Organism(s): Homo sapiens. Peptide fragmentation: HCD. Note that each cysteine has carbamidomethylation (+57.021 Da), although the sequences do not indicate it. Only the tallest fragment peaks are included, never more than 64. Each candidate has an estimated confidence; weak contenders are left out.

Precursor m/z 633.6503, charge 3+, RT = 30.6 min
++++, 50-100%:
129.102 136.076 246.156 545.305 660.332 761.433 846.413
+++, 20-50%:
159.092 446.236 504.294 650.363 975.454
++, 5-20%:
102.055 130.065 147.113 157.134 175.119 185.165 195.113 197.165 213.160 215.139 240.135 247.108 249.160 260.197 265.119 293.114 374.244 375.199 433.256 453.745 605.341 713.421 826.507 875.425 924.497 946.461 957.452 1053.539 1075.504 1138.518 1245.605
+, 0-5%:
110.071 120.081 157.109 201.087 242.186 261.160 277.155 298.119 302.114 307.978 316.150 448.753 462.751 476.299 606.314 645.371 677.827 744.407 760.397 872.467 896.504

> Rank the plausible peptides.
RYLAEKYEWDVAEAR
Probability: 99%

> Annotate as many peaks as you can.
mz,ion
846.41,y(7)
660.33,y(6)
136.08,imm Y
545.31,y(5)
246.16,y(2)
761.43,b(6)
975.45,y(8)
446.24,y(4)
159.09,imm W
504.29,b(4)
1138.52,y(9)
175.12,y(1)
293.11,YE internal
265.12,YE-CO internal
433.26,b(3)
375.20,y(3)
1053.54,b(8)
102.06,imm E
924.50,b(7)
249.16,YL-CO internal
957.45,y(8)-H2O
453.75,b(7)-H2O++
277.16,YL internal
157.11,y(1)-H2O
302.11,WD internal
476.30,a(4)
896.50,a(7)
201.09,AE internal
744.41,b(6)-NH3
462.75,b(7)++
677.83,b(10)++

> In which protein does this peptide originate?
Elongation factor 2 (EEF2, P13639), residues 633 to 647.

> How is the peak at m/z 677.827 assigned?
The peak at m/z 677.827 comes from b(10)++, that is, the first 10 residues (RYLAEKYEWD), charge 2+.